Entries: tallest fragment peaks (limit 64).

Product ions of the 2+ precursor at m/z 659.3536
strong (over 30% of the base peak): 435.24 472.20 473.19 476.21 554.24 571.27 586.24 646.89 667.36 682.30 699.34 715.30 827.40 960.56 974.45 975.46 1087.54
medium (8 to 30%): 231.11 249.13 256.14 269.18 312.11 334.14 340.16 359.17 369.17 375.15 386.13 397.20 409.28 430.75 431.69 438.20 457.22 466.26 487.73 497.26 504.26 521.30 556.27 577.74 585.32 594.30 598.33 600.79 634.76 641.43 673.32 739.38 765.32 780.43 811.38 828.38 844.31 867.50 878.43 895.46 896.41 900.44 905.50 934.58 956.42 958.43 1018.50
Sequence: IEDNVQQFLVL
Confidence in the match: confident, 99%
Also possible: none in contention
Modified residues: none | Chemical formula: C60H96N14O19 | Calculated mass: 1316.6976 Da | Error: -3.8 ppm | Intensity explained: 25% | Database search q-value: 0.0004 | Protein match: Collagen alpha-3(VI) chain (Col6a3, E9PWQ3) | Location: 935-945 | Taxon: Mus musculus | Peptide ends: one end was not made by the enzyme | Residues the ladder does not order: I1-D3, V10-L11
Assignments: {"b4+": 472.20, "b5-NH3+": 554.24, "b5+": 571.27, "b6-NH3+": 682.30, "b6+": 699.34, "b7+": 827.40, "y8+": 960.56, "b8+": 974.45, "b9+": 1087.54}

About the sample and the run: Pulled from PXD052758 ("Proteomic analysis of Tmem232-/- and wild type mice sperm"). The specimen is from Mus musculus. Recorded for this sample: material: sperm from caudal epididymis; time: 8 weeks old; multiplexed genotypes: Tmem232 knockout and wild type. Proteins were digested with trypsin. Spectra from timsTOF Pro. Charge deconvolution was applied to those fragments whose charge was readable.